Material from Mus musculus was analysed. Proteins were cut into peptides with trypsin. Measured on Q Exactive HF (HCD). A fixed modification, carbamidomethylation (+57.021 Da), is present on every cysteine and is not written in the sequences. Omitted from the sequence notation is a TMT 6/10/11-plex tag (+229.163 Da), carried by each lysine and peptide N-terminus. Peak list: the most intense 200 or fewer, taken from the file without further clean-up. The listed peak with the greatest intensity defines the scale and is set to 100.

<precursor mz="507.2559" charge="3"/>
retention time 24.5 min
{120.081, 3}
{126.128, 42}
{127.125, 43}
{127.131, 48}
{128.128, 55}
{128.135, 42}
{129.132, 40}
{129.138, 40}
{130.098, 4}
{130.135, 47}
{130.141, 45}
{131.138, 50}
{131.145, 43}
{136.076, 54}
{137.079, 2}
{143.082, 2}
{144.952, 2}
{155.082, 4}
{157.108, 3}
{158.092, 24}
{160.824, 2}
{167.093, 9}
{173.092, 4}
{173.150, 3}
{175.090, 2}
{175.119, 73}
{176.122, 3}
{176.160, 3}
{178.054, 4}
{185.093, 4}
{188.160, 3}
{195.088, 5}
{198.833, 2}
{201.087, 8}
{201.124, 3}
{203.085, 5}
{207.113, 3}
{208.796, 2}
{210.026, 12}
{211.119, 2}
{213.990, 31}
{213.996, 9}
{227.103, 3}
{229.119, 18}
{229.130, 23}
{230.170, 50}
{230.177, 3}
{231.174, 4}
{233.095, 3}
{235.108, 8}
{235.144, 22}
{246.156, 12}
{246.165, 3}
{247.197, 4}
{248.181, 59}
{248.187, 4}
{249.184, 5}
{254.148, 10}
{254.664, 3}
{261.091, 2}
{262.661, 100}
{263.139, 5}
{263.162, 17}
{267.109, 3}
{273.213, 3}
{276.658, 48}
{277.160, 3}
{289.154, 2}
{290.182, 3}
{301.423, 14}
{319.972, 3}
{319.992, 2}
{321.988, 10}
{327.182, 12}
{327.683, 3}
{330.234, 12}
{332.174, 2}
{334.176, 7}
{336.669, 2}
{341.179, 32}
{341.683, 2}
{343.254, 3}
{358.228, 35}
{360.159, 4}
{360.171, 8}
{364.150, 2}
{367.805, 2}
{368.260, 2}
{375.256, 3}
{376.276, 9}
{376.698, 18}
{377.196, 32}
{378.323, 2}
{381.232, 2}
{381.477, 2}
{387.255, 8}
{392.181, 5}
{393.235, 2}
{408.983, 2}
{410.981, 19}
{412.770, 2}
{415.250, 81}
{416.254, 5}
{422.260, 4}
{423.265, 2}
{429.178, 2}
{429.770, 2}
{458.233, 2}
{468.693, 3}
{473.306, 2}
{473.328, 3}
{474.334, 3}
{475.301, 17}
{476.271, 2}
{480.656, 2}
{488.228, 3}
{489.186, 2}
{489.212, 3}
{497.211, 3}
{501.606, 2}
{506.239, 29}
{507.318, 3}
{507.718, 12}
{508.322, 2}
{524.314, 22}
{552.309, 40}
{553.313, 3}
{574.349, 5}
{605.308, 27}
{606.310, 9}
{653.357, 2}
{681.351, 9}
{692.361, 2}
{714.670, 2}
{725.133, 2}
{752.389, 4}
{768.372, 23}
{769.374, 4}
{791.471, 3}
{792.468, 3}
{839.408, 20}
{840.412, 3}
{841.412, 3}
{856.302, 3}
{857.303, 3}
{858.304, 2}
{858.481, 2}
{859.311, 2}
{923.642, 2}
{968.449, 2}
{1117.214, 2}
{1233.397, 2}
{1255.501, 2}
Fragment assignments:
175.119: y1 +R
246.156: y2 +A
377.196: y3 +M
605.308: y5 +VE
768.372: y6 +Y
839.408: y7 +A
968.449: y8 +E
358.228: b1 +Q
415.250: b2 +G
552.309: b3 +H
276.658: b3^2
681.351: b4 +E
341.179: b4^2
752.389: b5 +A
376.698: b5^2
458.233: b6^2 +Y
157.108: y1-18
158.092: y1-17
229.130: y2-17
360.171: y3-17
488.228: y4-18
489.212: y4-17
332.174: b4-18^2
330.234: a1
387.255: a2
524.314: a3
653.357: a4
167.093: internal GH-28
173.092: internal EA-28
175.090: internal MA-28
195.088: internal GH
201.087: internal EA
201.124: internal VE-28
203.085: internal MA
207.113: internal AY-28
229.119: internal VE
233.095: internal EM-28
235.108: internal AY
235.144: internal YV-28
261.091: internal EM
263.139: internal YV
267.109: internal HE
334.176: internal AYV
360.159: internal VEM
364.150: internal EAY
392.181: internal YVE
136.076: imm(Y)
230.170: intact tag
126.128: reporter ion
127.125: reporter ion
127.131: reporter ion
128.128: reporter ion
128.135: reporter ion
129.132: reporter ion
129.138: reporter ion
130.135: reporter ion
130.141: reporter ion
131.138: reporter ion
131.145: reporter ion
137.079: imm(Y) M+1
176.122: y1 M+1
231.174: intact tag M+1
277.160: b3^2 M+1
341.683: b4^2 M+1
416.254: b2 M+1
553.313: b3 M+1
606.310: y5 M+1
769.374: y6 M+1
840.412: y7 M+1
841.412: y7 M+2
Sequence: QGHEAYVEMAR, probability 0.99
Modifications: only the fixed ones; Calculated monoisotopic mass: 1518.7452 Da; Explained intensity: 71%; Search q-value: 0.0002; Taxon: Mus musculus; Observed mass: 1518.746 Da